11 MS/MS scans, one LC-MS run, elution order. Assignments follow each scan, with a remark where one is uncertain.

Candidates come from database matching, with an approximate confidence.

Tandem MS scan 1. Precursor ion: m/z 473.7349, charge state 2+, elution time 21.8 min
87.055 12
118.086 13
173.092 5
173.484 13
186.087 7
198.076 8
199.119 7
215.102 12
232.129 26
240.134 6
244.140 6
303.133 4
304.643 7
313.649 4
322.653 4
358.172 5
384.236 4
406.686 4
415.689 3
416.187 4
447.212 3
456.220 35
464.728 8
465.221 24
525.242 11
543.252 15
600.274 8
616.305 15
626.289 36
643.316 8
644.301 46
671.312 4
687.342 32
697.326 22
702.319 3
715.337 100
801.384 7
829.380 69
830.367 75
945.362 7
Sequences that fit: {"RSPDSTANV": 0.95}
Error: +3.9 ppm | Explained intensity: 75% | Measured neutral mass: 945.455 Da
Ions assigned:
87.055	immonium N
118.086	y1
173.092	internal TA
186.087	internal AN
215.102	y2-NH3
232.129	y2
244.140	b2
313.649	b6-H2O++
322.653	b6++
358.172	b7++
456.220	b4
464.728	precursor-H2O++
465.221	precursor-NH3++
525.242	b5-H2O
543.252	b5
616.305	a6
626.289	b6-H2O
644.301	b6
687.342	a7
697.326	b7-H2O
715.337	b7
801.384	a8
829.380	b8

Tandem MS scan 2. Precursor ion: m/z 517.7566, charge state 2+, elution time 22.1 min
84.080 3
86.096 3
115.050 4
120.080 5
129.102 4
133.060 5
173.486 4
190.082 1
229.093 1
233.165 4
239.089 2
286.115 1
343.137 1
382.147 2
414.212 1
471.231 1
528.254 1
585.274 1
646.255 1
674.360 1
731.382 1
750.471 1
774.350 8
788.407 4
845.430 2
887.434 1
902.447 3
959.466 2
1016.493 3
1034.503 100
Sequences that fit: {"FLKGGGGGGGGGGG": 0.99}
Error: +4.4 ppm | Explained intensity: 88% | Measured neutral mass: 1033.499 Da
Ions assigned:
84.080	immonium K-NH3
86.096	immonium L/I
115.050	y2-H2O
120.080	immonium F
133.060	y2
190.082	y3
229.093	y4-H2O
233.165	a2
414.212	b11-H2O++
471.231	b13-H2O++
646.255	y11
674.360	b8
731.382	b9
774.350	y12
788.407	b10
845.430	b11
887.434	y13
902.447	b12
959.466	b13
1034.503	precursor

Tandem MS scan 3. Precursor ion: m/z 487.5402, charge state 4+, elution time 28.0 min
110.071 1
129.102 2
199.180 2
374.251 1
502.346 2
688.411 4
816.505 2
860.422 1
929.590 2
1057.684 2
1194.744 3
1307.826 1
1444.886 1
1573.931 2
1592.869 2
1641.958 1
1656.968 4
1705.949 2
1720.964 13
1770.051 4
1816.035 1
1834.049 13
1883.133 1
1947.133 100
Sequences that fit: {"ILM[Oxidation]EHIHKLKADKARK": 0.99}
Error: +3.6 ppm | Explained intensity: 95% | Measured neutral mass: 1946.132 Da
Ions assigned:
110.071	immonium H
129.102	y1-H2O
199.180	a2
374.251	y3
502.346	y4
688.411	y6
816.505	y7
929.590	y8
1057.684	y9
1194.744	y10
1307.826	y11
1444.886	y12
1573.931	y13
1656.968	y14-CH4SO
1720.964	y14
1770.051	y15-CH4SO
1816.035	y15-H2O
1834.049	y15
1947.133	precursor

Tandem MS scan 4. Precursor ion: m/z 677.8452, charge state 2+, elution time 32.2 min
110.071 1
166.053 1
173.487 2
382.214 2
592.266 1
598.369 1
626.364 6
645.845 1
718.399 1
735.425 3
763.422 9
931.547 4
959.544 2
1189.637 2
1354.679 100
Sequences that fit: {"RLQVEHPVTEM[Oxidation]": 0.90}
Error: +3.5 ppm | Explained intensity: 98% | Measured neutral mass: 1353.676 Da
Ions assigned:
110.071	immonium H
166.053	y1
382.214	b6++
592.266	y5
598.369	a5
626.364	b5
645.845	precursor-CH4SO++
735.425	a6
763.422	b6
931.547	a8
959.544	b8
1189.637	b10
1354.679	precursor

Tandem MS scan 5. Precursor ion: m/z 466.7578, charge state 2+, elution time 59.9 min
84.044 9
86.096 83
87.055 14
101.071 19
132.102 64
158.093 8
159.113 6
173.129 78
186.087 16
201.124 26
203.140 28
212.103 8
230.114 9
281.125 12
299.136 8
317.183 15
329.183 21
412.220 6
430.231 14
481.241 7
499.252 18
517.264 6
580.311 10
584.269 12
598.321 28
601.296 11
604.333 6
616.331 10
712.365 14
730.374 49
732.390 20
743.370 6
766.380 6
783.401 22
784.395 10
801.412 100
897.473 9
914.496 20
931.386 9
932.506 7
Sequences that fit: {"SIQTSVNAL": 0.99}
Error: +3.8 ppm | Explained intensity: 85% | Measured neutral mass: 931.501 Da
Ions assigned:
84.044	immonium Q-NH3
86.096	immonium L/I
87.055	immonium N
101.071	immonium Q
132.102	y1
158.093	internal NA-CO
173.129	a2
186.087	internal NA
201.124	b2
203.140	y2
212.103	internal QT-H2O
230.114	internal QT
317.183	y3
329.183	b3
412.220	b4-H2O
430.231	b4
499.252	b5-H2O
517.264	b5
598.321	b6-H2O
604.333	y6
616.331	b6
712.365	b7-H2O
730.374	b7
732.390	y7
783.401	b8-H2O
801.412	b8
932.506	precursor

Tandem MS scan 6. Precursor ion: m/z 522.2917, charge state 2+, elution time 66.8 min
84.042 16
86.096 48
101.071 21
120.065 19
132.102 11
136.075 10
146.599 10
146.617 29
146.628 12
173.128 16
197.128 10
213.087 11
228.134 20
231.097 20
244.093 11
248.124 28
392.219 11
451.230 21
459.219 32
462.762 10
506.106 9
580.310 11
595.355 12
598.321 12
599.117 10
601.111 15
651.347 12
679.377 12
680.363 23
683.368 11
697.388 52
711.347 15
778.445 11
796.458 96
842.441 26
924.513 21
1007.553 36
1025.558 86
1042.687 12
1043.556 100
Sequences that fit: {"QLIDQVVQT": 0.70}
Measured neutral mass: 1042.569 Da
Ions assigned:
86.096	immonium L/I
101.071	a1
120.065	y1
231.097	y2-NH3
248.124	y2
580.310	b5-H2O
598.321	b5
679.377	b6-H2O
680.363	b6-NH3
697.388	b6
778.445	b7-H2O
796.458	b7
924.513	b8

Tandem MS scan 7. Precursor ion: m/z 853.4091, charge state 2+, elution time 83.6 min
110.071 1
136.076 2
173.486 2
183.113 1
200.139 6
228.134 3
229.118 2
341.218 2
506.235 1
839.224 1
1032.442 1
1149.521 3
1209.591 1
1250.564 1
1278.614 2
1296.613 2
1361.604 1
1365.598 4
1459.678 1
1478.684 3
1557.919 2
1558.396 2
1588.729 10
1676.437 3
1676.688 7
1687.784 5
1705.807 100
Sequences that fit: {"NLIDTPGHVDFSYEV": 0.99}
Error: +2.4 ppm | Explained intensity: 85% | Measured neutral mass: 1704.804 Da
Ions assigned:
110.071	immonium H
136.076	immonium Y
200.139	a2
228.134	b2
229.118	y2-H2O
341.218	b3
506.235	internal PGHVD
1149.521	y10
1209.591	b11
1250.564	y11
1278.614	b12-H2O
1296.613	b12
1365.598	y12
1459.678	b13
1478.684	y13
1588.729	b14
1705.807	precursor

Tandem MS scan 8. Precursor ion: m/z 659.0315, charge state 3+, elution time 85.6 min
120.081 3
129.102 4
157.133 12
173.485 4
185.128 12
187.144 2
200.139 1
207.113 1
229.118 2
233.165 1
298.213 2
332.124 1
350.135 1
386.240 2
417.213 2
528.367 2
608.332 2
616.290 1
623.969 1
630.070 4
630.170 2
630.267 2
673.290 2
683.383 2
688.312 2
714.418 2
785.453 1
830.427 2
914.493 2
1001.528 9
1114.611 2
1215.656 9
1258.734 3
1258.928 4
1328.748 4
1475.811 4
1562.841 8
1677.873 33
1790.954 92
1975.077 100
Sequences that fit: {"ALLDSFITISEAAKEPAKA": 0.99}
Error: +2.7 ppm | Explained intensity: 89% | Measured neutral mass: 1974.073 Da
Ions assigned:
120.081	immonium F
157.133	a2
185.128	b2
200.139	y2-H2O
229.118	internal LD
298.213	b3
332.124	internal DSF-H2O
350.135	internal DSF
386.240	y4
608.332	y12++
714.418	y7
785.453	y8
830.427	y16-H2O++
914.493	y9
1001.528	y10
1114.611	y11
1215.656	y12
1328.748	y13
1475.811	y14
1562.841	y15
1677.873	y16
1790.954	y17
1975.077	precursor

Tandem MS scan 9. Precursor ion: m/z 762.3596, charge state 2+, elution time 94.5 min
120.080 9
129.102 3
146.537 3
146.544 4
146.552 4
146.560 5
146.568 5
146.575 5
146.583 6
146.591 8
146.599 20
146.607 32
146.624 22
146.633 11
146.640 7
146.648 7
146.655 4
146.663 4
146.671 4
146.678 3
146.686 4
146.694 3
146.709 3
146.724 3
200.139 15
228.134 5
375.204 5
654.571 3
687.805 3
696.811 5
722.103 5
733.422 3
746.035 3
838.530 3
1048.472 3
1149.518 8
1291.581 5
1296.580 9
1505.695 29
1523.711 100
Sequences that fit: {"NLFTDFDKYM[Oxidation]TI": 0.90}
Error: +2.1 ppm | Explained intensity: 44% | Measured neutral mass: 1522.705 Da
Ions assigned:
120.080	immonium F
200.139	a2
228.134	b2
375.204	b3
687.805	b11-H2O++
696.811	b11++
1048.472	y8
1149.518	y9
1291.581	b10
1296.580	y10
1523.711	precursor

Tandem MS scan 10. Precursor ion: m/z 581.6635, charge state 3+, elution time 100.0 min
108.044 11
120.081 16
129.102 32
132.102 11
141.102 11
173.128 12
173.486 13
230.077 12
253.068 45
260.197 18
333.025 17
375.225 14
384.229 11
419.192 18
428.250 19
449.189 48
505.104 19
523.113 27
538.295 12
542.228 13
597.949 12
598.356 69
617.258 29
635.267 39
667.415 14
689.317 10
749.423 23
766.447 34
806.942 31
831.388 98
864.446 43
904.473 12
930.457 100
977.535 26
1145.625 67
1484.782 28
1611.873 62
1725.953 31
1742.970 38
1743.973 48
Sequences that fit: {"GLKEGIPALDNFLDKL": 0.99}
Error: +4.1 ppm | Explained intensity: 42% | Measured neutral mass: 1741.969 Da
Ions assigned:
120.081	immonium F
132.102	y1
141.102	b3-H2O++
260.197	y2
375.225	y3
428.250	b4
598.356	b6
749.423	y6
766.447	b8
864.446	y7
977.535	y8
1145.625	y10
1611.873	b15
1742.970	precursor
1743.973	precursor M+1

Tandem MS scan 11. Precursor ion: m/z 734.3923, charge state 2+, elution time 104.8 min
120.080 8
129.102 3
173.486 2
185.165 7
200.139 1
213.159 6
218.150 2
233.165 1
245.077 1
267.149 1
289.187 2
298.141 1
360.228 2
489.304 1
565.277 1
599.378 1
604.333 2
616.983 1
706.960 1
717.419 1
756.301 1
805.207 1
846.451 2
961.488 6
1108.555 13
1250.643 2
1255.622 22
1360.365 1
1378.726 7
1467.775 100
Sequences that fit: {"VLFFDELDSIAKA": 0.99}
Error: +3.0 ppm | Explained intensity: 92% | Measured neutral mass: 1466.770 Da
Ions assigned:
120.080	immonium F
185.165	a2
200.139	y2-H2O
213.159	b2
218.150	y2
245.077	internal DE
289.187	y3
360.228	b3
489.304	y5
604.333	y6
717.419	y7
846.451	y8
961.488	y9
1108.555	y10
1250.643	b11
1255.622	y11
1378.726	b12
1467.775	precursor

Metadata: Species of origin: Homo sapiens. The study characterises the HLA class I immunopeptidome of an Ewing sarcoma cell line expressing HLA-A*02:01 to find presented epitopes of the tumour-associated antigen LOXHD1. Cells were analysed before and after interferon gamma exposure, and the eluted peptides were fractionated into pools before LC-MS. Recorded for this sample: run type: fraction series; strain: SK-N-MC expressing HLA-A*02:01; material: cells; health: Ewing sarcoma; treatment: untreated; extract: HLA class I peptides (bb7.2 immunoprecipitation); fraction: 7. The peptides went into the measurement without being digested by a protease. Measurements were performed with Orbitrap Fusion as the instrument.